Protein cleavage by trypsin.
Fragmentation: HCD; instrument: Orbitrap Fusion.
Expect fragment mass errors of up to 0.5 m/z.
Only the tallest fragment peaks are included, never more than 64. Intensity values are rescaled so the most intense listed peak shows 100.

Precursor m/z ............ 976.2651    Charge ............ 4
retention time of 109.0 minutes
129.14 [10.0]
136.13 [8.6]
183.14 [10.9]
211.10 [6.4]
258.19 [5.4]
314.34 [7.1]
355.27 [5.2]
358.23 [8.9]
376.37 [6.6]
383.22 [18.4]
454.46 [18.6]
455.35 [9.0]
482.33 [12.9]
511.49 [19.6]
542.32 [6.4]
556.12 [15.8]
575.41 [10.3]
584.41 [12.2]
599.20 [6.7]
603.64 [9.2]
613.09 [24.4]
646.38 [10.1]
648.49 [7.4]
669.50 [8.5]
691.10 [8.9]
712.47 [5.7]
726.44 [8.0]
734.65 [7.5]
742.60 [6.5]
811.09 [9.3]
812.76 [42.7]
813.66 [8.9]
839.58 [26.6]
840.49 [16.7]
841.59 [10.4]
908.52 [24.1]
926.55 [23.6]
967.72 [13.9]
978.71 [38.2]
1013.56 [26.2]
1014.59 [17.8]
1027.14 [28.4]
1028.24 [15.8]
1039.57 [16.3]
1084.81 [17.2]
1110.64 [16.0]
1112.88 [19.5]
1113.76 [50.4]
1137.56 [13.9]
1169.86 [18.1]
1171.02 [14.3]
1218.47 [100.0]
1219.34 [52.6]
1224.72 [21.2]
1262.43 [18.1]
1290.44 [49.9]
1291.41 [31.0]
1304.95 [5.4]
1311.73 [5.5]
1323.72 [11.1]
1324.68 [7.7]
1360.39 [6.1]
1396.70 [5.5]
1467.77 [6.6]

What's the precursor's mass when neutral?
Computed: 3901.031 Da. Method: (m/z − 1.00728) × 4.

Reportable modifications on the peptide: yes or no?
No.

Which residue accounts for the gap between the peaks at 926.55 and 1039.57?
The residue mass of leucine or isoleucine (L/I) is 113.08, which matches the gap of 113.02.

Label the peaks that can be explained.
y23^2 (1218.47); y25^2 (1290.44); y23^3 (812.76); y19^2 (1027.14); b9 or b19^2 (839.58); y10 (1013.56); b14^2 (613.09); b10-18 (908.52); b10 (926.55); b14 (1224.72); y22^2 (1169.86); y10 M+1 (1014.59); y20^2 (1084.81); b11 (1039.57); b12 (1110.64); b13^2 (584.41); b15 (1323.72); y5 (575.41); y6 (646.38); y1-18 (129.14); y3-18 (358.23); b16^2 (691.10); b7 (669.50); b8 (726.44); b15 M+1 (1324.68); b17^2 (734.65); b17 (1467.77); y3 (376.37); y28^2 (1396.70); y2-17 (258.19)

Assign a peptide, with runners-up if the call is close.
KGPADSLGLSIAGGVGSPLGDVPIFIAMMHPNGVAAQTQK (99%)

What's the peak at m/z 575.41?
m/z: 575.41 | Ion: y5 | Description: the last 5 residues (AQTQK), charge 1+